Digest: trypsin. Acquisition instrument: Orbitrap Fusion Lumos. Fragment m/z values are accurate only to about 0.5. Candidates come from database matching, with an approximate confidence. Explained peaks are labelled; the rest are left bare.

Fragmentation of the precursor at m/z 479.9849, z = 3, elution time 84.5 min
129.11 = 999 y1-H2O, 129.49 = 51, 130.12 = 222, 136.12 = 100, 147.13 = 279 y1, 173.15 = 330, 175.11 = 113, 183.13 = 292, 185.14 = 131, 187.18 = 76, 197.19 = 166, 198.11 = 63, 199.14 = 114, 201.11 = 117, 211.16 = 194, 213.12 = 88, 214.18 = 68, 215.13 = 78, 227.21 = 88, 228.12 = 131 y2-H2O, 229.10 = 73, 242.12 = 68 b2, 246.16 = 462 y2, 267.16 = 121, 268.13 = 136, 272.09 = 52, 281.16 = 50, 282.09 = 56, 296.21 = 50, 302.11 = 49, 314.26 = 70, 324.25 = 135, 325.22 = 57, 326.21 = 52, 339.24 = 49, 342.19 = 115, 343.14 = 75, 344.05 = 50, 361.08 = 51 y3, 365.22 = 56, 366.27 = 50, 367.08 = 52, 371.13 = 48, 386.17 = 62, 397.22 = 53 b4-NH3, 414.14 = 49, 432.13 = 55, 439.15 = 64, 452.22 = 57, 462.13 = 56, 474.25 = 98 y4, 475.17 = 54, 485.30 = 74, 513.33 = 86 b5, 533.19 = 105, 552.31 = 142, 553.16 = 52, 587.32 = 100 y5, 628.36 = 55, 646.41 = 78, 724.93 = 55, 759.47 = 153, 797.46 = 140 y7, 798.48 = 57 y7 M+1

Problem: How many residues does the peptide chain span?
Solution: 13 residues.

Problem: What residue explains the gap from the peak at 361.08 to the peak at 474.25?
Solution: The observed gap, 113.17, agrees with the residue mass of leucine or isoleucine (L/I), 113.08.

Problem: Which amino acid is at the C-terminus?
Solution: Lysine (K)

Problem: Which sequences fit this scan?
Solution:
  KLTAVKPIIIDVK: 99%